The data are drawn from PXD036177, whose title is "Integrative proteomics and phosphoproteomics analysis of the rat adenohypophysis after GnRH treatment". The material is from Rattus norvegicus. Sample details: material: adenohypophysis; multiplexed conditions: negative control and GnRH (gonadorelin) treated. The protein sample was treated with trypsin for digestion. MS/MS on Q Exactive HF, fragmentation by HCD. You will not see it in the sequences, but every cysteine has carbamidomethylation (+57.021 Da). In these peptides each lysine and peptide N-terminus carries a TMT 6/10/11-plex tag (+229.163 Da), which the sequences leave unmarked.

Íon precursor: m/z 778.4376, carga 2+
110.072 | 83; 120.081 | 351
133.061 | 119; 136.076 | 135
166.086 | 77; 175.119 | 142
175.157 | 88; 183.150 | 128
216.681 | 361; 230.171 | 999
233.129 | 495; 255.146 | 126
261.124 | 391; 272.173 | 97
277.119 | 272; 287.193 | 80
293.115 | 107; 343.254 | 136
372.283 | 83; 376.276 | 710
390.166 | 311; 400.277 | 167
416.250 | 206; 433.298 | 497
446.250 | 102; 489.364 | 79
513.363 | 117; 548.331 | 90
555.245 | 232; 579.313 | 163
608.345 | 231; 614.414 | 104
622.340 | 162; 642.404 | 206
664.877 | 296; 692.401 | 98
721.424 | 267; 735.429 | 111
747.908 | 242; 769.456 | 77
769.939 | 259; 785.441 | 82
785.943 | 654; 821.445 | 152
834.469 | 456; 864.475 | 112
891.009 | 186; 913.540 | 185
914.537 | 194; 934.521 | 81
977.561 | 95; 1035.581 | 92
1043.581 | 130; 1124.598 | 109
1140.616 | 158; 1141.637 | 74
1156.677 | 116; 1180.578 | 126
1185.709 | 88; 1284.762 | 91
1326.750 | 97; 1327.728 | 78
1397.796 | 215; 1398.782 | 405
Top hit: WYLEIMDK
Estimated probability: 99%
Matched intensity: 25%
Bond coverage: 6 of 7
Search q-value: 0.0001
Taxon: Rattus norvegicus
Stretches of unproven order: M6-D7
Fragment annotation: {"immonium Y": 136.08, "tag ion": 230.17, "y(1)": 376.28, "b(1)": 416.25, "b(2)": 579.31, "y(3)": 622.34, "b(3)": 692.40, "y(4)": 735.43, "b(4)": 821.45, "y(5)": 864.48, "b(5)": 934.52, "y(6)": 977.56, "y(7)": 1140.62, "b(7)": 1180.58}